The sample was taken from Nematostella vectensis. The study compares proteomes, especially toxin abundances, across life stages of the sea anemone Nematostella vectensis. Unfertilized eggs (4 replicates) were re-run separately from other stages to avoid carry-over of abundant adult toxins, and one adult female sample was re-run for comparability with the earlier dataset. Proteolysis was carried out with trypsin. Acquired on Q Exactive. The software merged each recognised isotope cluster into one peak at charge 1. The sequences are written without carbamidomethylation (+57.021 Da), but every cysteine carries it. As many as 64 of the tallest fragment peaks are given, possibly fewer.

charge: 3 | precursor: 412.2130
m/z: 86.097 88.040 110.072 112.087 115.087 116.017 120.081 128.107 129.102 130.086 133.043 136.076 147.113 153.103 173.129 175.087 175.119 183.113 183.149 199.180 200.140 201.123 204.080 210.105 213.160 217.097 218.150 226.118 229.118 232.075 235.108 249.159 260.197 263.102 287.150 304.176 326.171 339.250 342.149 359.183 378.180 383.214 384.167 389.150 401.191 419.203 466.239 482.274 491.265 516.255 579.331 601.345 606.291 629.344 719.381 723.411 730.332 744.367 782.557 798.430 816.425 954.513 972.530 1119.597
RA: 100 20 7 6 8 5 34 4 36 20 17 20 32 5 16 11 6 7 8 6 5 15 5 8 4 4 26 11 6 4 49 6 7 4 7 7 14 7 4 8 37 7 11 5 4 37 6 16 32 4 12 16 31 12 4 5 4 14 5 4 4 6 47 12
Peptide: DFRPLDLCAK
Match probability: 0.99
PTMs: only the fixed ones
Chemical formula: C54H87N15O16S
Theoretical neutral mass: 1233.6176 Da
Error: -0.3 ppm
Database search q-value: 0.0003
Protein match: Eukaryotic translation initiation factor 3 subunit A (v1g190699, A7SK48)
Location: 405-414
Species: Nematostella vectensis
Order not shown by the fragments: none
Annotated peaks: 86.097 -> L/I immonium; 235.108 -> a2+; 972.530 -> y8+; 378.180 -> y3+; 419.203 -> b3+; 129.102 -> y1-H2O+; 120.081 -> F immonium; 147.113 -> y1+; 491.265 -> y4+; 606.291 -> y5+; 218.150 -> y2+; 88.040 -> a1+; 130.086 -> y1-NH3+; 133.043 -> C(cam) immonium; 601.345 -> a5+; 482.274 -> internal RPLD; 201.123 -> y2-NH3+; 744.367 -> b6+; 326.171 -> internal PLD; 629.344 -> b5+; 1119.597 -> y9+; 210.105 -> b3++; 304.176 -> internal FR; 954.513 -> y8-H2O+; 112.087 -> R-NH3 immonium; 229.118 -> internal LD; 200.140 -> y2-H2O+; 204.080 -> internal CA-CO; 389.150 -> internal DLC; 719.381 -> y6+; 516.255 -> b4+; 263.102 -> b2+; 401.191 -> b3-H2O+; 232.075 -> internal CA; 816.425 -> y7+